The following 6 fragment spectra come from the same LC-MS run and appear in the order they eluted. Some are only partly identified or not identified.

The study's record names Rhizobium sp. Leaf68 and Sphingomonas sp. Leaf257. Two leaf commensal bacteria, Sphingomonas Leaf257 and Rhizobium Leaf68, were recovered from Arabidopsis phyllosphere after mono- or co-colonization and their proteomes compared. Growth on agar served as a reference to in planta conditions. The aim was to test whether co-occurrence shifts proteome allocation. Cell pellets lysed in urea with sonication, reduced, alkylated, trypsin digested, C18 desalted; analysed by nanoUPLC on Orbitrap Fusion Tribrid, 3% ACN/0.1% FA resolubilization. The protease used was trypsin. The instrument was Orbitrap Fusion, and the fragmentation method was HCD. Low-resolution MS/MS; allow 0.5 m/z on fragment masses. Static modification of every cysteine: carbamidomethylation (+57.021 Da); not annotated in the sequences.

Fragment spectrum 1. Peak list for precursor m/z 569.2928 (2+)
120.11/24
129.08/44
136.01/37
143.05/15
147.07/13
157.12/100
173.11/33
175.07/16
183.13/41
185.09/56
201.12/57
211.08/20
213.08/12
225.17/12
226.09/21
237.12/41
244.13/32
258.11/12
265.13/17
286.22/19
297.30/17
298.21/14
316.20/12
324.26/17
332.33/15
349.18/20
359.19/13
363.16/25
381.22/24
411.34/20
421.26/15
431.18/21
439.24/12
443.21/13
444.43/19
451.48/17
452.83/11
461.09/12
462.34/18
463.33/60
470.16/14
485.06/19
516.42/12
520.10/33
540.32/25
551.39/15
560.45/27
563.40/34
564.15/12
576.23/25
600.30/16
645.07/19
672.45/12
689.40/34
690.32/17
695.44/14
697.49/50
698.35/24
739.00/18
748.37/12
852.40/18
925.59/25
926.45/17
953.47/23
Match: not identified

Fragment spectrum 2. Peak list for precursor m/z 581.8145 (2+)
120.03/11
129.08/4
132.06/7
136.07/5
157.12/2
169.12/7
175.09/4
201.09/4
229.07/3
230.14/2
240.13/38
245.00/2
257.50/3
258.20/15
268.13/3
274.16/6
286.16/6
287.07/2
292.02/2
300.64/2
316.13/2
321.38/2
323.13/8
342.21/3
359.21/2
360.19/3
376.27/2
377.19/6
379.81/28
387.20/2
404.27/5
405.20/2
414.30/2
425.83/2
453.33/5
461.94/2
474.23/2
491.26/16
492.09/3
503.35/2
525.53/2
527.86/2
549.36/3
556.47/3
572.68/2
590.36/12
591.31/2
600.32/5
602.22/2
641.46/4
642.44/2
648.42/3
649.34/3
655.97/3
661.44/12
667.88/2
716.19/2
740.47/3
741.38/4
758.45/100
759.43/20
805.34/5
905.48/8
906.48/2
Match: QEFAPKLSSR
Confidence in the match: 0.60
Other candidates: QEFPAKLSSR 0.15
These differ by one swap of neighbours.
Fragment matches under the best match: 120.03 immonium F, 157.12 y1-18, 175.09 y1, 240.13 b2-18, 258.20 b2, 377.19 a3, 379.81 y7^2, 387.20 b3-18, 405.20 b3, 590.36 y5, 591.31 y5 isotope, 740.47 y7-18, 741.38 y7-17, 758.45 y7, 759.43 y7 isotope, 905.48 y8, 906.48 y8 isotope

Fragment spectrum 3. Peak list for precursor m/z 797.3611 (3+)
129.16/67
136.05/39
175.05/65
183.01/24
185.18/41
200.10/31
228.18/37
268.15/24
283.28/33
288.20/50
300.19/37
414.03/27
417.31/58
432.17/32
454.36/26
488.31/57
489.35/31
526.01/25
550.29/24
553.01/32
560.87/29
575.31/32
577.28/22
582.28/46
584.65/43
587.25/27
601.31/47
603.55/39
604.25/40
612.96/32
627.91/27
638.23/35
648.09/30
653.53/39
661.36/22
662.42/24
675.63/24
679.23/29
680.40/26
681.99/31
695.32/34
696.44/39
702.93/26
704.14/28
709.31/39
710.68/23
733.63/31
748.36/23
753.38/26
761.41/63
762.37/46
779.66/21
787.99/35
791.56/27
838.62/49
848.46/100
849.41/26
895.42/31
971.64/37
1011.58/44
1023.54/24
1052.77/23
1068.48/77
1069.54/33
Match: no peptide assigned

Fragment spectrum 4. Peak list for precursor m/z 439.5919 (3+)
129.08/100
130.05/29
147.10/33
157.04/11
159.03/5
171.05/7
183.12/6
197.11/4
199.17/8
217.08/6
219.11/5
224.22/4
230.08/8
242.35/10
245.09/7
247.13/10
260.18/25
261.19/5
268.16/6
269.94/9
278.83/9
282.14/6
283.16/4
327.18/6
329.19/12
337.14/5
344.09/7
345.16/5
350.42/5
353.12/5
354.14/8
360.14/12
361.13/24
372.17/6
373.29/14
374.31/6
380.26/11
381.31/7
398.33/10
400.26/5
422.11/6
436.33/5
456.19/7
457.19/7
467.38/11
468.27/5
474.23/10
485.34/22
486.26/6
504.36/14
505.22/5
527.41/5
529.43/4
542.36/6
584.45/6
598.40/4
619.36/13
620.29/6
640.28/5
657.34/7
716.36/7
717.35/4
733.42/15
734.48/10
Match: GVKLSVNDMLIK
Confidence in the match: 0.99
Other candidates: nothing close
Fragment matches: 129.08 a2 or y1-18, 147.10 y1, 157.04 b2, 260.18 y2, 268.16 b3-17, 373.29 y3, 380.26 b4-18, 398.33 b4, 467.38 b5-18, 485.34 b5, 486.26 b5 isotope, 504.36 y4, 505.22 y4 isotope, 529.43 b10^2, 584.45 b6, 619.36 y5, 620.29 y5 isotope, 733.42 y6

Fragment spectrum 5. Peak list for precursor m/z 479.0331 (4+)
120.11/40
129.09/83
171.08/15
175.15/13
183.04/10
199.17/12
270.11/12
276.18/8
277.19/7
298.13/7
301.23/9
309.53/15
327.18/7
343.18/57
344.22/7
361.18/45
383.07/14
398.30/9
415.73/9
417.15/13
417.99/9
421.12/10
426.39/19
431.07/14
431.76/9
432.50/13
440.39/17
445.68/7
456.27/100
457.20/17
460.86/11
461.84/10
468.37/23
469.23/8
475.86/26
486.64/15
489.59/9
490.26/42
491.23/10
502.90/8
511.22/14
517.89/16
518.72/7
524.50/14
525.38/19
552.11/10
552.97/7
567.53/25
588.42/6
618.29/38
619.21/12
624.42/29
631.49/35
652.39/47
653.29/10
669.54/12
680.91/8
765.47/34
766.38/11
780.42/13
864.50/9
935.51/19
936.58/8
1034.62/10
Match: unknown

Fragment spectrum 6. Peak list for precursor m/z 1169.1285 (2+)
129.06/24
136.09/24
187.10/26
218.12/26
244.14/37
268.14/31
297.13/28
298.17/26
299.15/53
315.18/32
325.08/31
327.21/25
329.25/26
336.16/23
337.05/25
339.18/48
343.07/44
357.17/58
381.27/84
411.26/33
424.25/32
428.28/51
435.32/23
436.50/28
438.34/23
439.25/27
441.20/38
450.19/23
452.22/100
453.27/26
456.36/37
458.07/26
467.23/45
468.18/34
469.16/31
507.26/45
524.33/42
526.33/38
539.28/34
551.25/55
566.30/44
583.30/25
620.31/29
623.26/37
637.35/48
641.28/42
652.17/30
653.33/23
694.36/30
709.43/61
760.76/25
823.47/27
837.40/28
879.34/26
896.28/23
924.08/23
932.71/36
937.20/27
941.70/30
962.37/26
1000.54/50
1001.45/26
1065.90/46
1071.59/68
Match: VSVGIQGLGINEVAYQSAVAYAK
Confidence in the match: 0.55
Other candidates: VSVGIQGLGVNEIAYQSAVAYAK 0.40
More than one peptide fits the precursor and some of the fragments.
Fragment matches under the best match: 129.06 y1-18, 136.09 immonium Y, 187.10 b2, 218.12 y2, 268.14 b3-18, 315.18 a4, 381.27 y3, 428.28 a5, 435.32 y4-17, 438.34 b5-18, 439.25 b5-17, 452.22 y4, 453.27 y4 isotope, 456.36 b5, 551.25 y5, 566.30 b6-18, 641.28 b7, 709.43 y7, 837.40 y8, 941.70 y18^2, 1000.54 y9, 1001.45 y9 isotope, 1071.59 y10